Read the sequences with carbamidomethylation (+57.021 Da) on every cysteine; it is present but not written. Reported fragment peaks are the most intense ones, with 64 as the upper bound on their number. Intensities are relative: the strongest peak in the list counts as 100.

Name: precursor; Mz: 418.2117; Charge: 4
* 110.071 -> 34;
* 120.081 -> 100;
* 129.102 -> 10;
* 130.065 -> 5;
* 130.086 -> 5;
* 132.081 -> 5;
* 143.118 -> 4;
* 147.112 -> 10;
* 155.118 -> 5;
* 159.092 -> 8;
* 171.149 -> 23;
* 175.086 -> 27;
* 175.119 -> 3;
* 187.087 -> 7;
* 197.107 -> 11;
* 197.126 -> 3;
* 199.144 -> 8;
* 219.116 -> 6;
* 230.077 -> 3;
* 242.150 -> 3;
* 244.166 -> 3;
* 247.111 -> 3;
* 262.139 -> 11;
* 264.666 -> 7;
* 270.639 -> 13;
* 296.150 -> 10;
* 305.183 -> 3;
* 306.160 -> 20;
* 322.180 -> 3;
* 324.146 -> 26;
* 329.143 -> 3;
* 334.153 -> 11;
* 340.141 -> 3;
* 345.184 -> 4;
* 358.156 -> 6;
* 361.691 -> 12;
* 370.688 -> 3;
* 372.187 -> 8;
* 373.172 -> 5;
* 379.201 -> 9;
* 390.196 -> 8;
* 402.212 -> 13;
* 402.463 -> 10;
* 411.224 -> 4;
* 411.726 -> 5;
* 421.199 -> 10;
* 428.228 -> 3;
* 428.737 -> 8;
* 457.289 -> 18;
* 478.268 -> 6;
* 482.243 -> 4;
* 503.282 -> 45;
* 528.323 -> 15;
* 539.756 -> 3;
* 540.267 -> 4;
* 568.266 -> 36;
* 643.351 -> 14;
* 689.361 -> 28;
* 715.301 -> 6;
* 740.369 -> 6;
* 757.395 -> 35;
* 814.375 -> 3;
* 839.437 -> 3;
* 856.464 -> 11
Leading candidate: HWPFM[+15.9949]VVNDAGRPK
Est. probability: 0.99
Mods: oxidation on M5; Theoretical neutral mass: 1668.8195 Da; Mass error: -1.1 ppm; Intensity explained: 64%; Cleavages seen: 11 of 13; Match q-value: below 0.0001; Measured neutral mass: 1668.818 Da
Peak identities: 120.081 is imm F, 568.266 is b4, 757.395 is y7, 110.071 is imm H, 324.146 is b2, 171.149 is int VV-CO, 457.289 is y4, 528.323 is y5, 643.351 is y6, 402.212 is precursor-CH4SO(4+), 856.464 is y8, 421.199 is b3, 147.112 is y1, 296.150 is a2, 129.102 is y1-H2O, 402.463 is precursor-CH4SO(4+)+i, 379.201 is y7(2+), 428.737 is y8(2+), 199.144 is int VV, 159.092 is imm W, 264.666 is y5(2+), 715.301 is b5, 478.268 is y9(2+), 219.116 is int M[+15.9949]V-CO, 740.369 is y7-NH3, 358.156 is b5(2+), 130.086 is y1-NH3, 839.437 is y8-NH3, 244.166 is y2, 322.180 is y6(2+), 814.375 is b6, 370.688 is y7-NH3(2+), 247.111 is int M[+15.9949]V, 230.077 is int ND, 329.143 is int VND

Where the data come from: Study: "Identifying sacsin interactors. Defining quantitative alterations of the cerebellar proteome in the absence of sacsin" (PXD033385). Species listed for the study: Homo sapiens and Mus musculus. The sample: strain: C57BL/6; material: cerebellum; genotype: wild type; extract: whole tissue lysate (8 M urea); method: Orbitrap Exploris 480. Proteolytic enzyme: trypsin. Fragmentation by HCD.